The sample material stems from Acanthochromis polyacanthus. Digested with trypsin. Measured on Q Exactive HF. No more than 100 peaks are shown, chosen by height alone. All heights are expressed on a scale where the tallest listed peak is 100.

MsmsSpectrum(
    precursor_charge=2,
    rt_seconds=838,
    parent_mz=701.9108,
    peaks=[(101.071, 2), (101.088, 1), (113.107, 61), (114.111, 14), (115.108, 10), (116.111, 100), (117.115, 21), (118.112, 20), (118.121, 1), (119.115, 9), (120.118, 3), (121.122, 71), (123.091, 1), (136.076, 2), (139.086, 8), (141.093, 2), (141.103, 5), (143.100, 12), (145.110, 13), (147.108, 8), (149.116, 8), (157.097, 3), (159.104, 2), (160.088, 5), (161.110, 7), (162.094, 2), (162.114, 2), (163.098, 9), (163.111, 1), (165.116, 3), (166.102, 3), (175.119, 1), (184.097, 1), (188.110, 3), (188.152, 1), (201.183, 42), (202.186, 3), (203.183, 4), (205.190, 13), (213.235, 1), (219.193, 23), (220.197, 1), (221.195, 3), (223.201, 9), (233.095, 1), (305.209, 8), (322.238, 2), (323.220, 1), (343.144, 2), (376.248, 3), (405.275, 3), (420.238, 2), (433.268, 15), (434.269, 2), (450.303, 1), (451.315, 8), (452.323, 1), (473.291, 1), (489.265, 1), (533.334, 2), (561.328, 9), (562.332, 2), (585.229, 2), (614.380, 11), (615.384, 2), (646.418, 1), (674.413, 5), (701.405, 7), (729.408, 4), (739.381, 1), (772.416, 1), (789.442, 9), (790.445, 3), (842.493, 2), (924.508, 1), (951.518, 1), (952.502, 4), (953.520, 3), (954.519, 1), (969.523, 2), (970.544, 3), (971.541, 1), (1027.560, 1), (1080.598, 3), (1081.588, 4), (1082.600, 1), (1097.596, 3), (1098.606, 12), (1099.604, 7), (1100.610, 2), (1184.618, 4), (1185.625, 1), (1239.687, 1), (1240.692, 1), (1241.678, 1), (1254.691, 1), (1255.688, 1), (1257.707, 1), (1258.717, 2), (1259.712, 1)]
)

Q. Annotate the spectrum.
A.
y(1) +K(+304.21): 451.32
y(2) +Y: 614.38
y(3) +D: 729.41
y(4) +I: 842.49
y(6) +AG: 970.54
b(1) +(+304.21)-Q: 433.27
b(3) +AG: 561.33
b(4) +I: 674.41
b(5) +D: 789.44
b(6) +Y: 952.50
y(6)-NH3: 953.52
b(5)-NH3: 772.42
a(1): 405.28
a(3): 533.33
a(4): 646.42
a(6): 924.51
imm(Q): 101.07
imm(Y): 136.08
tag ion: 305.21
reporter: 113.11
reporter: 114.11
reporter: 115.11
reporter: 116.11
reporter: 117.12
reporter: 118.11
reporter: 118.12
reporter: 119.12
reporter: 120.12
reporter: 121.12
b(1) 13C: 434.27
b(3) 13C: 562.33
y(2) 13C: 615.38
b(5) 13C: 790.45
y(6)-NH3 13C: 954.52
y(6) 13C: 971.54

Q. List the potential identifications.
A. (+304.21)-QAGIDYK(+304.21), near certain

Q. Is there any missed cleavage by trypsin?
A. None.